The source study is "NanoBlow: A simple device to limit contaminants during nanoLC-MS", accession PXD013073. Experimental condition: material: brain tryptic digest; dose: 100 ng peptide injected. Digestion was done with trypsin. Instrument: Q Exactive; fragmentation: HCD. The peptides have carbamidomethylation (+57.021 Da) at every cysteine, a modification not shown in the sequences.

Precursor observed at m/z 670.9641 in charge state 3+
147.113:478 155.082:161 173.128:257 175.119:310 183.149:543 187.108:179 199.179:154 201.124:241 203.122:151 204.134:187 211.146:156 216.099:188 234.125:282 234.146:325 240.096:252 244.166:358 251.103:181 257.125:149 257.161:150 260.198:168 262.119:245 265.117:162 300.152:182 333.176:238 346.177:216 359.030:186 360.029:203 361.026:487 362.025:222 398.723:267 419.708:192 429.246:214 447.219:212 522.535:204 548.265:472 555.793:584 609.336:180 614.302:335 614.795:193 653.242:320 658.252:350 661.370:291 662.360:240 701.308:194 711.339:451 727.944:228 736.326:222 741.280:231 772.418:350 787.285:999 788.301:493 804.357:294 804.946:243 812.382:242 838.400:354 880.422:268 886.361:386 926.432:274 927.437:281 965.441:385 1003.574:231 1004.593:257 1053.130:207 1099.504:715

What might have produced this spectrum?
HEDFEEVAQNTYTNADK (99%)

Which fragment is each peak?
147.113 y1, 333.176 y3, 447.219 y4, 548.265 y5, 711.339 y6, 812.382 y7, 926.432 y8, 658.252 b5, 787.285 b6, 886.361 b7, 927.437 y8 M+1

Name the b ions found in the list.
b5, b6 and b7.